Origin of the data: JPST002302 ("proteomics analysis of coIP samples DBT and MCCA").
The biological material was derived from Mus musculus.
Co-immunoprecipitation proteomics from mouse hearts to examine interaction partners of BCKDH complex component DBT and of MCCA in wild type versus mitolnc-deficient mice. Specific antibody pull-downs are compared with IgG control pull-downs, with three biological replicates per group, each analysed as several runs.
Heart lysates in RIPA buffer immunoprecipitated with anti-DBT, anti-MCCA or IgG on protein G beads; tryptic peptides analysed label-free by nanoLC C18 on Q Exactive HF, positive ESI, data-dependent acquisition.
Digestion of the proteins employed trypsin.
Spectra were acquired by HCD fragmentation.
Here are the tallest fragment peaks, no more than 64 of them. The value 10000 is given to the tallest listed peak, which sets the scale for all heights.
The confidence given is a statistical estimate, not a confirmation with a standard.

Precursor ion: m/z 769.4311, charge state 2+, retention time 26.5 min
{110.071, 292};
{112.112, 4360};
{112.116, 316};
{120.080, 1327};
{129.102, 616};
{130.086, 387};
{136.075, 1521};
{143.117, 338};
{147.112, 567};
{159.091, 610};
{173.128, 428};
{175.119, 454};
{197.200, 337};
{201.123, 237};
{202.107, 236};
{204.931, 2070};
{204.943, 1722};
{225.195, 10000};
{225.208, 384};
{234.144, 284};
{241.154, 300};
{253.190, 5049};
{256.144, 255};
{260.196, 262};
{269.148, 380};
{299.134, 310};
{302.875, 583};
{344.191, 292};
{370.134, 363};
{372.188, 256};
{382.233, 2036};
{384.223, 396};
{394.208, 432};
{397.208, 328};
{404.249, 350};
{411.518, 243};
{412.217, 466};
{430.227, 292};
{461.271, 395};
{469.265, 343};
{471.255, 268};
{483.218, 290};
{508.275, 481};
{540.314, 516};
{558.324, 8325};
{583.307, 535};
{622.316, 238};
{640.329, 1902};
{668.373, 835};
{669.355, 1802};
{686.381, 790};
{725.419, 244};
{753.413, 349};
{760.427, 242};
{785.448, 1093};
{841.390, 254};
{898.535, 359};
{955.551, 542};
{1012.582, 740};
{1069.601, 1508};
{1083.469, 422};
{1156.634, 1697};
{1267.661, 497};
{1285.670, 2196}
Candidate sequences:
* [+26.0157]-LLESGGGLVQPGGSLK, probable, 85%
Modifications: an acetaldehyde adduct on the N-terminus | Calculated mass: 1536.8512 Da | Matched intensity: 77% | Bond coverage: 13 of 15 | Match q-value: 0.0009 | Neutral mass: 1536.848 Da
Labelled peaks: y1 = 147.112, y2 = 260.196, y4 = 404.249, y5 = 461.271, y6 = 558.324, y7 = 686.381, y8 = 785.448, y9 = 898.535, y10 = 955.551, y11 = 1012.582, y12 = 1069.601, y13 = 1156.634, y14 = 1285.670, b2 = 253.190, b3 = 382.233, b4 = 469.265, b6 = 583.307, b7 = 640.329, b8 = 753.413, y1-H2O = 129.102, y1-NH3 = 130.086, y6-H2O = 540.314, y7-H2O = 668.373, y7-NH3 = 669.355, y8-H2O²⁺ = 384.223, y14-H2O = 1267.661, b5-H2O = 508.275, b7-H2O = 622.316, a1 = 112.112, a2 = 225.195, a8 = 725.419, parent-H2O²⁺ = 760.427, int. SL-CO = 173.128, int. SL = 201.123, int. PGGS = 299.134, int. PGGSL = 412.217